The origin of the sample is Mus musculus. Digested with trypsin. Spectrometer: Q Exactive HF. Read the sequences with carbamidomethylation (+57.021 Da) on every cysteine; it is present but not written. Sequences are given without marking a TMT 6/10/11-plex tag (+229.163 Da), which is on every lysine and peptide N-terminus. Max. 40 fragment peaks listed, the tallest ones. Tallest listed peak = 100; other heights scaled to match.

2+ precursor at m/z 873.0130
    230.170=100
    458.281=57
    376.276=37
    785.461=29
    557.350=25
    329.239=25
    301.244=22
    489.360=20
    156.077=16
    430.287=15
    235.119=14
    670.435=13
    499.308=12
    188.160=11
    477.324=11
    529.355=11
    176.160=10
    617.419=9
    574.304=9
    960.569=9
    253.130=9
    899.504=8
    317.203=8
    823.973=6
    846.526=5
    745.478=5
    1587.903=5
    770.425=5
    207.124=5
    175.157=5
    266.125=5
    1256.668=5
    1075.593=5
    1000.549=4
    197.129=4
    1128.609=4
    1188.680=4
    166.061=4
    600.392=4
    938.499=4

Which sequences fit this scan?
VEVLDNTQQLK
Certainty: 0.99
Lower-ranked matches: n/a

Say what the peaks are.
y1 376.28 | y2 489.36 | y3 617.42 | y4 745.48 | y5 846.53 | y6 960.57 | y7 1075.59 | y8 1188.68 | b1 329.24 | b2 458.28 | b3 557.35 | b4 670.44 | b5 785.46 | b6 899.50 | b7 1000.55 | b8 1128.61 | b9 1256.67 | y3-NH3 600.39 | a1 301.24 | a2 430.29 | a3 529.36 | cleaved tag 230.17

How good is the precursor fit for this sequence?
We calculate m/z 873.0141, so the error is -1.3 ppm.

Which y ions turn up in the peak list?
y1, y2, y3, y4, y5, y6, y7 and y8.

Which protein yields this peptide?
Phenylalanine-4-hydroxylase (Pah, P16331), residues 421 to 431.

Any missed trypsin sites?
No site was missed.